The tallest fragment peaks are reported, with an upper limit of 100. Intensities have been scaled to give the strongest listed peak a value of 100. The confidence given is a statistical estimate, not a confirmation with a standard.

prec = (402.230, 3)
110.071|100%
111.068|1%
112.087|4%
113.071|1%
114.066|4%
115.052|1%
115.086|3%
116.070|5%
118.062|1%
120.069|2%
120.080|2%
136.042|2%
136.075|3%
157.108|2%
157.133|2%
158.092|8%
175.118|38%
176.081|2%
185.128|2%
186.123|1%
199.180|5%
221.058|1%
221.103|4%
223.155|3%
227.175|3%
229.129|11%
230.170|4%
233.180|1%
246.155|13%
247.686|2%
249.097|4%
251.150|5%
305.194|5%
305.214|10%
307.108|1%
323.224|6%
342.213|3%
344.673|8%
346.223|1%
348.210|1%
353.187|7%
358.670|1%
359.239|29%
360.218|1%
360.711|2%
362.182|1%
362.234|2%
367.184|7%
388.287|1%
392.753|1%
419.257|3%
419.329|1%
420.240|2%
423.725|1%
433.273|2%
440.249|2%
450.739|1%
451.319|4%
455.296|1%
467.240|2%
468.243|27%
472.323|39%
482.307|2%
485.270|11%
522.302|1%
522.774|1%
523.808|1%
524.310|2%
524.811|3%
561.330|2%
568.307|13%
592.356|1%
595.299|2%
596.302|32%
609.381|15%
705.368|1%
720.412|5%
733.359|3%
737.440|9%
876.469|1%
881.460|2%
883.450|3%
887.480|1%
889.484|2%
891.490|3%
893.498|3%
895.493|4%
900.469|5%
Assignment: (tmtpro)-M(diox)QHLIAR (0.90)
Formula: C45[13C]7H90N14[15N]2O14S
Matched intensity: 74%
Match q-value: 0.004
Taxon: Homo sapiens
Precursor neutral mass: 1203.668 Da
Fragment annotation: H immonium = 110.071, R-NH3 immonium = 112.087, y1-H2O = 157.108, int(IA-CO) = 157.133, y1-NH3 = 158.092, y1 = 175.118, int(IA) = 185.128, int(LI-CO) = 199.180, int(HL-CO) = 223.155, int(LI) = 227.175, y2-NH3 = 229.129, y2 = 246.155, int(HL) = 251.150, y5(2+) = 305.194, tag ion = 305.214, y3-NH3 = 342.213, b3-NH3(2+) = 358.670, y3 = 359.239, y6-NH3(2+) = 360.711, b3(2+) = 367.184, b4(2+) = 423.725, a1 = 440.249, y4-NH3 = 455.296, b1 = 468.243, y4 = 472.323, a2 = 568.307, y5-NH3 = 592.356, b2 = 596.302, y5 = 609.381, a3 = 705.368, y6-NH3 = 720.412, b3 = 733.359, y6 = 737.440

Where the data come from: Sample: Homo sapiens. The proteins were cleaved with trypsin. Mass spectrometer Orbitrap Exploris 480, fragmentation HCD.